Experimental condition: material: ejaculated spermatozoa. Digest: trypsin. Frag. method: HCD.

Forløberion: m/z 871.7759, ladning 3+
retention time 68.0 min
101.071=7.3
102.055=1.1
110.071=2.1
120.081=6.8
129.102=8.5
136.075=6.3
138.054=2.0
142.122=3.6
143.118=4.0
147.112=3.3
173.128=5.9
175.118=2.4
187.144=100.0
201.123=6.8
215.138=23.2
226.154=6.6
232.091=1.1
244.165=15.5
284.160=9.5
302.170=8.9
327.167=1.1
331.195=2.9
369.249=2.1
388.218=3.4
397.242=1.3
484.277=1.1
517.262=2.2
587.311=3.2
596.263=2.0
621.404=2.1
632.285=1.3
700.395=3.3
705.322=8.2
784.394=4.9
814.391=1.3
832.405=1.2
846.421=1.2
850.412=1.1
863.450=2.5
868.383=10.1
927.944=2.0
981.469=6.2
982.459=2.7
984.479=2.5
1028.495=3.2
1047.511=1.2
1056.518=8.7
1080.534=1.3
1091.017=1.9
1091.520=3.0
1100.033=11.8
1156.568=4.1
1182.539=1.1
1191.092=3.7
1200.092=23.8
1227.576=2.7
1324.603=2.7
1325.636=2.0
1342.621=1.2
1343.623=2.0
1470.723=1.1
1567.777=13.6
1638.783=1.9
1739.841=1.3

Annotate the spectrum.
147.112: y1, 244.165: y2, 331.195: y3, 388.218: y4, 517.262: y5, 705.322: y7, 868.383: y8, 981.469: y9, 1080.534: y10, 1342.621: y12, 1470.723: y13, 1567.777: y14, 784.394: y14++, 927.944: y17++, 984.479: y18++, 1056.518: y20++, 1100.033: y21++, 1156.568: y22++, 1200.092: y23++, 215.138: b2, 302.170: b3, 129.102: y1-H2O, 226.154: y2-H2O, 1047.511: y20-H2O++, 1091.017: y21-H2O++, 1091.520: y21-NH3++, 1191.092: y23-H2O++, 284.160: b3-H2O, 397.242: b4-H2O, 484.277: b5-H2O, 187.144: a2, 173.128: int(IS-CO), 201.123: int(IS), 232.091: int(SGS), 700.395: int(PKDFVI), 102.055: imm E, 120.081: imm F, 136.075: imm Y, 1343.623: y12 isotope

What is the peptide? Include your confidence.
TISLSGSLDTAPKDFVIYGMEGSPK (secure)

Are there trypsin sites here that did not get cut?
1 left uncut: after K13.

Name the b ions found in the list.
b2 and b3.